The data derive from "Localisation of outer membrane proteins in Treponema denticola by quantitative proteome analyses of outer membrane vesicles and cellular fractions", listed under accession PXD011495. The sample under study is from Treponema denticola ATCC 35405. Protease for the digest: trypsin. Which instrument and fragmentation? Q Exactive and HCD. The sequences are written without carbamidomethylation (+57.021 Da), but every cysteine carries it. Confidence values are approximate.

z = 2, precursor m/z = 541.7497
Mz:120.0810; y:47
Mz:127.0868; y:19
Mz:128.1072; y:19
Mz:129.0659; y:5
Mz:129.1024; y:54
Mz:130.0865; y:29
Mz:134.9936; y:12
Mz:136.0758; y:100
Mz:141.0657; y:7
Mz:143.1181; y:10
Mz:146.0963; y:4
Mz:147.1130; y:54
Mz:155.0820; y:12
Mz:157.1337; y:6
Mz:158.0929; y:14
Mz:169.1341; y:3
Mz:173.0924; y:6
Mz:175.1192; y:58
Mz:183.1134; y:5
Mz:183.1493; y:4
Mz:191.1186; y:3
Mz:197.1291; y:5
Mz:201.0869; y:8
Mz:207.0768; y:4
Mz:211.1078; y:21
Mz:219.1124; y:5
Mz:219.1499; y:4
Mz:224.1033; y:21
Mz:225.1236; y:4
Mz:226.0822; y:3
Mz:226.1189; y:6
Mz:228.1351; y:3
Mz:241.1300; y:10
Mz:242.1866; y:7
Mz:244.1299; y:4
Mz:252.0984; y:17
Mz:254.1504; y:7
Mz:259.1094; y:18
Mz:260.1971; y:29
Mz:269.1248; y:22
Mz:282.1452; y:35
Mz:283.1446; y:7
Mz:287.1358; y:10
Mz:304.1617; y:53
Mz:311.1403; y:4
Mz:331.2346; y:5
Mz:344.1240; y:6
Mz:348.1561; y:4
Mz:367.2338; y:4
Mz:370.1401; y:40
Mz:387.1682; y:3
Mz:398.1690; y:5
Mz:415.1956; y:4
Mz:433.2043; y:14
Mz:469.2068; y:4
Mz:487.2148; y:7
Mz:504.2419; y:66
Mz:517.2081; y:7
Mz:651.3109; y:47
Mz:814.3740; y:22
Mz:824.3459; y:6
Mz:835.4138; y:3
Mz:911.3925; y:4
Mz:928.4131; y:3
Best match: (+26)-QNYFAEER (0.90)
Calculated monoisotopic mass: 1081.4829 Da; Matched intensity: 55%; Cleavages seen: 7 of 7; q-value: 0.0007; Source protein: Glycine reductase complex selenoprotein GrdB2 (grdB-2, Q73KU8); Protein positions: 177-184; Species: Treponema denticola; Observed mass: 1081.485 Da
Marked peaks:
mz,ion
136.0758,imm(Y)
504.2419,y4
175.1192,y1
304.1617,y2
120.0810,imm(F)
651.3109,y5
269.1248,b2
814.3740,y6
127.0868,a1
252.0984,b2-NH3
433.2043,y3
158.0929,y1-NH3
155.0820,b1
287.1358,y2-NH3
241.1300,a2
201.0869,internal AE
487.2148,y4-NH3
283.1446,internal YF-CO
173.0924,internal AE-CO
219.1124,internal FA
311.1403,internal YF
415.1956,y3-H2O
348.1561,internal FAE
911.3925,y7-NH3
928.4131,y7
191.1186,internal FA-CO